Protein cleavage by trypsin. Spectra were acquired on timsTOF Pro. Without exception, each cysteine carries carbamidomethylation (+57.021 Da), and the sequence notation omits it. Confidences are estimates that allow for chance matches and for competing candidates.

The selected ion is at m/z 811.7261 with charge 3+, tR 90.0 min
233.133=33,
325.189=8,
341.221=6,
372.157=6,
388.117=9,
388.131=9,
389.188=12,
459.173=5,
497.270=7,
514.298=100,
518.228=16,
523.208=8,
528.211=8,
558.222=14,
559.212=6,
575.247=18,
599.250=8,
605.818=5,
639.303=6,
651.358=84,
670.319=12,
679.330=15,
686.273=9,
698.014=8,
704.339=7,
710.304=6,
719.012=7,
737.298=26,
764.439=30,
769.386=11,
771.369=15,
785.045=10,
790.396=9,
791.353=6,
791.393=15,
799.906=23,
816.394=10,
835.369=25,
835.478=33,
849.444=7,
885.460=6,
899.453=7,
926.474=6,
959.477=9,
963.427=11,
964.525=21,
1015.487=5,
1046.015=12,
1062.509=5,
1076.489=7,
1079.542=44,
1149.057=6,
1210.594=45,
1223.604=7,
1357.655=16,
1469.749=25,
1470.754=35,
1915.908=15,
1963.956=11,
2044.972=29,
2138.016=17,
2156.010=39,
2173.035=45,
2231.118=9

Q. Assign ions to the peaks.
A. [(514.30, "y4"), (651.36, "y5 +H"), (764.44, "y6 +L"), (835.48, "y7 +A"), (964.53, "y8 +E"), (1079.54, "y9 +D"), (1210.59, "y10 +M"), (1357.66, "y11 +F"), (679.33, "y11++"), (1470.75, "y12 +L"), (799.91, "y13++ +Q"), (849.44, "y14++ +V"), (1915.91, "y16 +M(+15.99)A"), (2044.97, "y17 +E"), (2173.04, "y18 +Q"), (389.19, "b3 +M(+15.99)IQ"), (518.23, "b4 +E"), (835.37, "b7 +M(+15.99)AV"), (963.43, "b8 +Q"), (497.27, "y4-NH3"), (1062.51, "y9-NH3"), (670.32, "y11-H2O++"), (791.39, "y13-NH3++"), (2156.01, "y18-NH3"), (325.19, "b3-CH4SO"), (372.16, "b3-NH3"), (771.37, "b7-CH4SO"), (233.13, "a2"), (790.40, "parent-CH4SO+++"), (341.22, "internal VQL")]

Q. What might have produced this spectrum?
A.
* M(+15.99)IQEM(+15.99)AVQLFMDEALHPELR (0.99)

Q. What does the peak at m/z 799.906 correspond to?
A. What appears at m/z 799.906 is y13++, namely the last 13 residues (QLFMDEALHPELR), charge 2+.

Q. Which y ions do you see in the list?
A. y4, y5, y6, y7, y8, y9, y10, y11, y12, y13, y14, y16, y17 and y18.

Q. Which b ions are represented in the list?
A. b3, b4, b7 and b8.

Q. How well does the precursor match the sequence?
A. The error is +1.1 ppm, given a calculated m/z of 811.7252.